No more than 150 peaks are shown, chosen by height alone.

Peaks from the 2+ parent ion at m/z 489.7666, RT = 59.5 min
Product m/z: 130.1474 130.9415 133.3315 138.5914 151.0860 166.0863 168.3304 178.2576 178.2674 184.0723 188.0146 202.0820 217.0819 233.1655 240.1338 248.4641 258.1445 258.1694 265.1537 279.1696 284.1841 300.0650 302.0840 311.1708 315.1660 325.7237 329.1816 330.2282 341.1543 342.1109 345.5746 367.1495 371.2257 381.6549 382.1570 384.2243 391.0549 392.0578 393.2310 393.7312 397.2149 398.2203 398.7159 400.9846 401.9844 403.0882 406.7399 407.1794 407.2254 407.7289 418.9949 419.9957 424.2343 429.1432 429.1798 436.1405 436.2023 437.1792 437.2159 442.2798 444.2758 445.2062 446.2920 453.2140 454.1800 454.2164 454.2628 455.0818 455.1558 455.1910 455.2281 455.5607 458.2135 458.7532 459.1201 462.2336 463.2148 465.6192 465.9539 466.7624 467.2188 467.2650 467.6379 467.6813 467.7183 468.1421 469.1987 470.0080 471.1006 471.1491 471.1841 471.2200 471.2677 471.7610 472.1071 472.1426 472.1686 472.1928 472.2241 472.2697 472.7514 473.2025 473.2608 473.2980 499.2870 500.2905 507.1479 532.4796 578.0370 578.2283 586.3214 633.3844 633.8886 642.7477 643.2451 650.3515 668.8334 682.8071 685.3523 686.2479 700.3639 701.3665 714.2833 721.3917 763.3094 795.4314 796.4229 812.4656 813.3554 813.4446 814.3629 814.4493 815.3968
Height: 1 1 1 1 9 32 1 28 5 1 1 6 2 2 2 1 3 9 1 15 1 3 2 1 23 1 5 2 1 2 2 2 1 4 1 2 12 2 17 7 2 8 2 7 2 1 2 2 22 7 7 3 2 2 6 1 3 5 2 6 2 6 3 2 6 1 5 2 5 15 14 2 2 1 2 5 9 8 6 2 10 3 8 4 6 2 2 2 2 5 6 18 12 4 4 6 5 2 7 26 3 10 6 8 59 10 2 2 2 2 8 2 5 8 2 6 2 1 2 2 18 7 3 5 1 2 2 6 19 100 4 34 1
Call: KEAGLSNLF (high)
Mods: none
Elemental formula: C44H71N11O14
Explained intensity: 44%
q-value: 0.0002
Organism: Homo sapiens
Precursor neutral mass: 977.519 Da
Residues the ladder does not order: K1-E2, G4-L5
Fragment annotation: 813.44 (b8), 499.29 (b5), 814.45 (b8 iso1), 166.09 (y1), 315.17 (int. LSN), 407.23 (b8^2), 700.36 (b7), 279.17 (y2), 500.29 (b5 iso1), 463.21 (y4-NH3), 586.32 (b6), 398.22 (b8-H2O^2), 407.73 (b8^2 iso1), 701.37 (b7 iso1), 650.35 (y6), 329.18 (b3), 721.39 (y7), 462.23 (y4-H2O), 258.14 (b2), 796.42 (b8-NH3), 398.72 (b8-NH3^2), 240.13 (b2-H2O), 795.43 (b8-H2O), 311.17 (b3-H2O)

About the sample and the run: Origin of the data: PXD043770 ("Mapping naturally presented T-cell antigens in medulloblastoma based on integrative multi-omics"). The sample originates from Homo sapiens. Sample conditions: material: brain tumor tissue; clinical group: medulloblastoma; extract: HLA class I immunoprecipitation (W6/32). Digestion protocol: none (no protease). Instrument used: Orbitrap Fusion Lumos. Fragmentation used: CID.